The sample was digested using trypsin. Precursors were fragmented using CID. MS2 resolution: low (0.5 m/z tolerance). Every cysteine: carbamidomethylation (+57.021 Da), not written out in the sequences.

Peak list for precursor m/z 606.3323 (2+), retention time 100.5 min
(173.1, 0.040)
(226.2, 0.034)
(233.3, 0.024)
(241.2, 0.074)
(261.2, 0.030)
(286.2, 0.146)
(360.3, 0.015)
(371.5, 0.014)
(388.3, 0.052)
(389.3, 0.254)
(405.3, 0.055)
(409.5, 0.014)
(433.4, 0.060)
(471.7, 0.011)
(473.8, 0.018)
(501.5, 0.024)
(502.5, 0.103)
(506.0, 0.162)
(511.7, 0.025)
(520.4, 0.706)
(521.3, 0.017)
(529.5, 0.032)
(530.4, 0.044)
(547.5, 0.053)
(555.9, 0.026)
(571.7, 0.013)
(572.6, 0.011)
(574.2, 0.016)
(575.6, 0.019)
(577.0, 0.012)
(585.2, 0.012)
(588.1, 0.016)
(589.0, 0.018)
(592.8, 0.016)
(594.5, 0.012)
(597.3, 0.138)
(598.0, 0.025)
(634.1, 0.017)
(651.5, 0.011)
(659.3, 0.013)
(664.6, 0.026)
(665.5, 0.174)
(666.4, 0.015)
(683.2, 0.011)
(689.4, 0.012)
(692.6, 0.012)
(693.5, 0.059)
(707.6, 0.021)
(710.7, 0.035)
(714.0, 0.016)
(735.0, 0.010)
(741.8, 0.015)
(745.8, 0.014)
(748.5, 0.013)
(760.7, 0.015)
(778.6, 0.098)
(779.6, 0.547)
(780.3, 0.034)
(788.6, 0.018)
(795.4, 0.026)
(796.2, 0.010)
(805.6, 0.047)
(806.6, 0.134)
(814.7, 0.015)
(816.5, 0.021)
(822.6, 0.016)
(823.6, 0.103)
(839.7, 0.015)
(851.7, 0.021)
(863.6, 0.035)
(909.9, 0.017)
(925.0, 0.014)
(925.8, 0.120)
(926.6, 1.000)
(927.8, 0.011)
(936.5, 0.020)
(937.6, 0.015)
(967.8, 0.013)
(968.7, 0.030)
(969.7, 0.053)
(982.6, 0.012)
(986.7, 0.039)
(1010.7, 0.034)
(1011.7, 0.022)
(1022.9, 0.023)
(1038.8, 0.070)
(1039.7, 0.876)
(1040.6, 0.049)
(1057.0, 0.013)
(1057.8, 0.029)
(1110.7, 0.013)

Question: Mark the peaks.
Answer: 226.2 (y2), 389.3 (y3), 502.5 (y4), 665.5 (y5), 779.6 (y6), 926.6 (y7), 1039.7 (y8), 520.4 (y8++), 555.9 (y9++), 286.2 (b3), 433.4 (b4), 547.5 (b5), 823.6 (b7), 986.7 (b8), 1057.8 (b9), 529.5 (b5-H2O), 530.4 (b5-NH3), 693.5 (b6-NH3), 805.6 (b7-H2O), 806.6 (b7-NH3), 968.7 (b8-H2O), 969.7 (b8-NH3), 405.3 (a4), 597.3 (precursor-H2O++), 666.4 (y5 iso1), 927.8 (y7 iso1)

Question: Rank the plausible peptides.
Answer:
1. TALFNYLYAK[Label:13C(6)15N(2)] | 99%

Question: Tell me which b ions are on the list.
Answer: b3, b4, b5, b7, b8 and b9.

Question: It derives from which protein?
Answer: Glutamate--tRNA ligase (gltX, A6QEI0), residues 24 to 33.